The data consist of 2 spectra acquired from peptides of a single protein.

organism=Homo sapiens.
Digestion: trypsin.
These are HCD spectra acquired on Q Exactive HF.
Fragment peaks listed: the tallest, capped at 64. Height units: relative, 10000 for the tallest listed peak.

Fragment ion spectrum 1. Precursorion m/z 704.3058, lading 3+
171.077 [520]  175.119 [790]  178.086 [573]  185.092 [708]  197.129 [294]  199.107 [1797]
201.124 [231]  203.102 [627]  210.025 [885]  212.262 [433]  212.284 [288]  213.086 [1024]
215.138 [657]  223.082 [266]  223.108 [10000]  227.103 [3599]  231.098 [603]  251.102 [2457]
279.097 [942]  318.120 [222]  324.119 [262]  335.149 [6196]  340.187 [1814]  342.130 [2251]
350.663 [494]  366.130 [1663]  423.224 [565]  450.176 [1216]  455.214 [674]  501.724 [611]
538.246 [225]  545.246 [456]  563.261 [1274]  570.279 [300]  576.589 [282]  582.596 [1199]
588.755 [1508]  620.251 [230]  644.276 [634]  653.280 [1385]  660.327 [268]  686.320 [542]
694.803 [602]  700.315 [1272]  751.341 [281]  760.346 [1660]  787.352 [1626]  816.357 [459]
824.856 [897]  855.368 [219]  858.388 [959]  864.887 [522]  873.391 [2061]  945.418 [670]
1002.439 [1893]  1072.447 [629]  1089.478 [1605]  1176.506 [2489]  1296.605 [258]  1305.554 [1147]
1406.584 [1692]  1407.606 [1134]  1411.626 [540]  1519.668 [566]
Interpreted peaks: 175.119 (y1), 335.149 (y2), 450.176 (y3), 563.261 (y4), 700.315 (y5), 350.663 (y5²⁺), 787.352 (y6), 858.388 (y7), 945.418 (y8), 1002.439 (y9), 501.724 (y9²⁺), 1089.478 (y10), 545.246 (y10²⁺), 1176.506 (y11), 588.755 (y11²⁺), 1305.554 (y12), 653.280 (y12²⁺), 1406.584 (y13), 1519.668 (y14), 760.346 (y14²⁺), 824.856 (y15²⁺), 873.391 (y16²⁺), 582.596 (y16³⁺), 251.102 (b2), 366.130 (b3), 318.120 (y2-NH3), 1072.447 (y10-NH3), 644.276 (y12-H2O²⁺), 694.803 (y13-H2O²⁺), 751.341 (y14-H2O²⁺), 816.357 (y15-NH3²⁺), 864.887 (y16-NH3²⁺), 223.108 (a2), 185.092 (internal DP-CO), 197.129 (internal LT-H2O), 199.107 (internal PE-CO), 203.102 (internal TE-CO), 213.086 (internal DP), 215.138 (internal LT), 227.103 (internal PE), 231.098 (internal TE), 279.097 (internal YD), 324.119 (internal DPE-H2O), 340.187 (internal PEL), 342.130 (internal DPE), 455.214 (internal DPEL), 570.279 (internal PELTE)
Sequence: SYDPELTESSGSASHIDC(cam)R (near certain, 99%)

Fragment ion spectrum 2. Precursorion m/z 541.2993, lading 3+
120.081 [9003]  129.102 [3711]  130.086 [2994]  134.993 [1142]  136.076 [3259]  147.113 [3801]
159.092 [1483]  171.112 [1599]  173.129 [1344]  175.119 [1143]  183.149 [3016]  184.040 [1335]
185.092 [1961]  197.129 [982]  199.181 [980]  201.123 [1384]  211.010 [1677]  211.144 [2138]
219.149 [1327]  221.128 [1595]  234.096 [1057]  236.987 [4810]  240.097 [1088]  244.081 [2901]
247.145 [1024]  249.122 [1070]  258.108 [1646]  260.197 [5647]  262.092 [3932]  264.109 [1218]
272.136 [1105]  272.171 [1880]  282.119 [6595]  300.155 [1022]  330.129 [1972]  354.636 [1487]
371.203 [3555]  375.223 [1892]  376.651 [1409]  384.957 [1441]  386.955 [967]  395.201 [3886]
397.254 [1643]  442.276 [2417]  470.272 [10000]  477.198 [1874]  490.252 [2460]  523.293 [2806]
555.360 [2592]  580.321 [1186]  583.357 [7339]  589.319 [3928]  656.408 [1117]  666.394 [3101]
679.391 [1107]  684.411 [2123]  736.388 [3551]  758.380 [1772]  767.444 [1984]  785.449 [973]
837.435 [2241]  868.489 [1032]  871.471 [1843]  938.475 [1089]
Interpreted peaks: 147.113 (y1), 260.197 (y2), 375.223 (y3), 490.252 (y4), 589.319 (y5), 736.388 (y6), 837.435 (y7), 938.475 (y8), 272.136 (b2), 371.203 (b3), 470.272 (b4), 583.357 (b5), 684.411 (b6), 785.449 (b7), 129.102 (y1-H2O), 130.086 (y1-NH3), 666.394 (b6-H2O), 767.444 (b7-H2O), 868.489 (b8-H2O), 442.276 (a4), 555.360 (a5), 656.408 (a6), 219.149 (internal FV-CO), 221.128 (internal TF-CO), 247.145 (internal FV), 249.122 (internal TF), 330.129 (internal VDD), 477.198 (internal FVDD), 120.081 (Imm-F)
Sequence: RDVVLTTTFVDDIK (near certain, 99%)

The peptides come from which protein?
Complement component C9 (C9, P02748).

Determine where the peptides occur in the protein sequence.
SYDPELTESSGSASHIDCR (26-44), RDVVLTTTFVDDIK (311-324).

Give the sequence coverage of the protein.
They cover 6% of the protein, 33 of its 559 residues.